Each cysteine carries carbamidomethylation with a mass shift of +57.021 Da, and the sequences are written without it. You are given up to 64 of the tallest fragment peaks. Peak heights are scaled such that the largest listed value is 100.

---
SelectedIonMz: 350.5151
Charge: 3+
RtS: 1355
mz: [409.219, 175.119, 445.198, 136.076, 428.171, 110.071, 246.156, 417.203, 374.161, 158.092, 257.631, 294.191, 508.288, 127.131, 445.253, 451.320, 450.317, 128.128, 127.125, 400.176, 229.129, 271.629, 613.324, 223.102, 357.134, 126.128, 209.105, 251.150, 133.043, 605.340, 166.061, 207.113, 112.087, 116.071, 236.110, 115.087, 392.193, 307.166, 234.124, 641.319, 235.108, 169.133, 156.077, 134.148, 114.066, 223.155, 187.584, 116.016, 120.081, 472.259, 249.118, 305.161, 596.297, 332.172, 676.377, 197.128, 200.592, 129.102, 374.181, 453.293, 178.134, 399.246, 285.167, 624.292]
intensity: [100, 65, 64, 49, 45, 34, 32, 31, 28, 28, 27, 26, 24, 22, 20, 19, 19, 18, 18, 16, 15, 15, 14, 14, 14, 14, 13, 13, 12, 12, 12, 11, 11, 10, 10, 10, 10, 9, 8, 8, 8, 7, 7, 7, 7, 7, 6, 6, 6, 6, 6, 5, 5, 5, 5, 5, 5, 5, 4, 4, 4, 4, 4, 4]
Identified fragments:
y3 409.22
y1 175.12
b4 445.20
Y immonium 136.08
b4-NH3 428.17
y2 246.16
a4 417.20
b3 374.16
y1-NH3 158.09
y4 508.29
y8²⁺ 445.25
y2-NH3 229.13
b5²⁺ 271.63
a6 613.32
b4²⁺ 223.10
b3-NH3 357.13
a1 133.04
y5 605.34
int(YA-CO) 207.11
R-NH3 immonium 112.09
y3-NH3 392.19
b6 641.32
int(YA) 235.11
int(PV-CO) 169.13
b3²⁺ 187.58
y6 676.38
int(PV) 197.13
int(GRA) 285.17
b6-NH3 624.29
Leading candidate: CGRAPVYAR (99%)
Mods: only the fixed ones; Elemental formula: C44H72N16O12S; Precursor mass error: -0.2 ppm; Bonds covered: 7 of 8; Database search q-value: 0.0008

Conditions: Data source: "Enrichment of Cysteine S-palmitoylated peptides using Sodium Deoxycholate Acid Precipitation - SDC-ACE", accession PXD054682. Organisms in this study: Acyrthosiphon pisum and Mus musculus. Conditions of this sample: material: tissue membrane protein fraction (pooled TMT mix of six tissues); tmt channels: kidney, heart, brain, liver, brown adipose tissue, white adipose tissue (2 replicates each), tissue mixture; extract: SDC-ACE enriched de-palmitoylated peptides; method: TMTpro labelling, high pH RP fractionation, Orbitrap Exploris 480, HCD; fraction: high pH fraction 02. For digestion, trypsin was used. Fragment ions were generated by HCD.